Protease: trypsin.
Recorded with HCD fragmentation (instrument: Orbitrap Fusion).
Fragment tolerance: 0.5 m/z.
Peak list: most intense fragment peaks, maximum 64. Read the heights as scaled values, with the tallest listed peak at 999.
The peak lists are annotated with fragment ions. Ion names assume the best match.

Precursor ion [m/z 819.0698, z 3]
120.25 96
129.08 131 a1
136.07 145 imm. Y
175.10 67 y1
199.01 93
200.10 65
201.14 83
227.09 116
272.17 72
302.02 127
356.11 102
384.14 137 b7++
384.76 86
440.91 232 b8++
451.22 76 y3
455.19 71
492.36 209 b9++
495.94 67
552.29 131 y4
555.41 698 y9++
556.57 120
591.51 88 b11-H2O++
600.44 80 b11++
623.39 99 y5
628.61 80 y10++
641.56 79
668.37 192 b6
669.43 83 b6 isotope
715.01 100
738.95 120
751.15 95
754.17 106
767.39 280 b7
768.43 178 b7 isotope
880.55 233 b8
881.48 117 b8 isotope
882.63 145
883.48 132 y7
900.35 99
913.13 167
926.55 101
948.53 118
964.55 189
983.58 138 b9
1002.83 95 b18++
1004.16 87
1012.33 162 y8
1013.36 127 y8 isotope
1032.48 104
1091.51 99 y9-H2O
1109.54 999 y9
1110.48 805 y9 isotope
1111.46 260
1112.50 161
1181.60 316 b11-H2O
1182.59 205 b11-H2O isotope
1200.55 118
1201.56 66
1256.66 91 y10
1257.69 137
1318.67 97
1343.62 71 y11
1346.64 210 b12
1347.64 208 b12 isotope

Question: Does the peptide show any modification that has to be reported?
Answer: No modifications to list.

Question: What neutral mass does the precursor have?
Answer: From (m/z − 1.00728) × 3 we get 2454.188 Da.

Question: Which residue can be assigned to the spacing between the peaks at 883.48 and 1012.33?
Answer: The residue matching the gap of 128.85 is glutamate (E), residue mass 129.04.

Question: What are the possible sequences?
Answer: RATPIEVLCESFPEEMATYLR
Confidence: 0.99

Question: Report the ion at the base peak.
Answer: At m/z 1109.54: y9, corresponding to the last 9 residues (PEEMATYLR), charge 1+.

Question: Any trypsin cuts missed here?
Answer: The enzyme failed to cut after R1, giving a count of 1.

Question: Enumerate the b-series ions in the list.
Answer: b6, b7, b8, b9, b11, b12 and b18.